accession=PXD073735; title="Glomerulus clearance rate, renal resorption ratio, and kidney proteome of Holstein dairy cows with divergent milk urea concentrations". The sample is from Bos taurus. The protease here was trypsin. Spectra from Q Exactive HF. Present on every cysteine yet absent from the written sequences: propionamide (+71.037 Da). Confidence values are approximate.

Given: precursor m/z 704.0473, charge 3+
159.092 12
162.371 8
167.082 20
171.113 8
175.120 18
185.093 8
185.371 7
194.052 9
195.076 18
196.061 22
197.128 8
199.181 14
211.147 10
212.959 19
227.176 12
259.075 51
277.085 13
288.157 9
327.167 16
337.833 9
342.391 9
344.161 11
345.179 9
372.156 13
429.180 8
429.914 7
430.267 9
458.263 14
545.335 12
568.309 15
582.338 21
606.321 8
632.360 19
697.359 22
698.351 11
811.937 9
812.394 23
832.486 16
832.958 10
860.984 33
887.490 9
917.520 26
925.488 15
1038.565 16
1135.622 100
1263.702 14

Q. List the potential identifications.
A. EM[Oxidation]LGSSLIKPLLDDFLFR
Confidence: secure

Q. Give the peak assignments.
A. 175.120 [y1]; 582.338 [y4]; 697.359 [y5]; 812.394 [y6]; 925.488 [y7]; 1038.565 [y8]; 1135.622 [y9]; 568.309 [y9^2+]; 1263.702 [y10]; 632.360 [y10^2+]; 832.486 [y14^2+]; 860.984 [y15^2+]; 917.520 [y16^2+]; 277.085 [b2]; 259.075 [b2-18]; 372.156 [b3-18]; 429.180 [b4-18]; 171.113 [LG internal]; 199.181 [LI-28 internal]; 227.176 [LI internal]; 288.157 [SSL internal]; 345.179 [LGSS internal]

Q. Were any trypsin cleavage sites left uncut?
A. Count: 0.

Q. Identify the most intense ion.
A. Identity of m/z 1135.622: y9 - the last 9 residues (PLLDDFLFR), charge 1+.

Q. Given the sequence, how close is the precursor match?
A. The m/z should be 704.0466 in theory, so the error is +1.0 ppm.